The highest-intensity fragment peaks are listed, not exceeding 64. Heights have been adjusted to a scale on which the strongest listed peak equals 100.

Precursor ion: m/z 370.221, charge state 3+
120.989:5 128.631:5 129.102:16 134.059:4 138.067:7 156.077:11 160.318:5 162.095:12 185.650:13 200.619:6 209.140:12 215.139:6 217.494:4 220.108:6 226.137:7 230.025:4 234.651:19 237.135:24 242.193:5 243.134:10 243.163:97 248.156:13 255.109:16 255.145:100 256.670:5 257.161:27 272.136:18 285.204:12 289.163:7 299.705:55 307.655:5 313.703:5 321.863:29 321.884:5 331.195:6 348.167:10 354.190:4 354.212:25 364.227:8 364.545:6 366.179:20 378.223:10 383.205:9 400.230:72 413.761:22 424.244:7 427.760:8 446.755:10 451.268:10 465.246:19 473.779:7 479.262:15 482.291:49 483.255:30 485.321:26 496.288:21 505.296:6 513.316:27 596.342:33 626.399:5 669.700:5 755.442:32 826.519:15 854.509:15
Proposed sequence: DRKILEVHV
Probability: 0.99
Mods: none; Chemical formula: C49H85N15O14; Matched intensity: 57%; Bond coverage: 7 of 8; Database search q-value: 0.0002; Organism: Trichoplusia ni; Measured neutral mass: 1107.641 Da; Order not shown by the fragments: D1-R2
Fragment matches: 255.145 y2; 354.212 y3; 483.255 y4; 596.342 y5; 272.136 b2; 400.230 b3; 200.619 b3 2+; 513.316 b4; 257.161 b4 2+; 626.399 b5; 313.703 b5 2+; 755.442 b6; 378.223 b6 2+; 854.509 b7; 427.760 b7 2+; 496.288 b8 2+; 237.135 y2-H2O; 465.246 y4-H2O; 255.109 b2-NH3; 383.205 b3-NH3; 248.156 b4-H2O 2+; 485.321 a4; 826.519 a7; 364.545 precursor-NH3 3+; 215.139 int(LE-CO); 243.134 int(LE); 285.204 int(RK); 348.167 int(EVH-H2O); 366.179 int(EVH); 479.262 int(LEVH)

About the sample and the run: Derived from Trichoplusia ni. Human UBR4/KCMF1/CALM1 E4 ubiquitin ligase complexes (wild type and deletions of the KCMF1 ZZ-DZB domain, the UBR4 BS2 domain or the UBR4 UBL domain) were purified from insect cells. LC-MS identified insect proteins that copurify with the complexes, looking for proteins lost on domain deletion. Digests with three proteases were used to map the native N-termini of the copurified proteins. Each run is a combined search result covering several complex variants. The sample: strain: High Five cells; material: purified recombinant human UBR4/KCMF1/CALM1 complex with copurified insect proteins; extract: HisTrap affinity and size-exclusion purification. The peptides result from digestion with Asp-N. The instrument was Orbitrap Exploris 480, and the fragmentation method was HCD.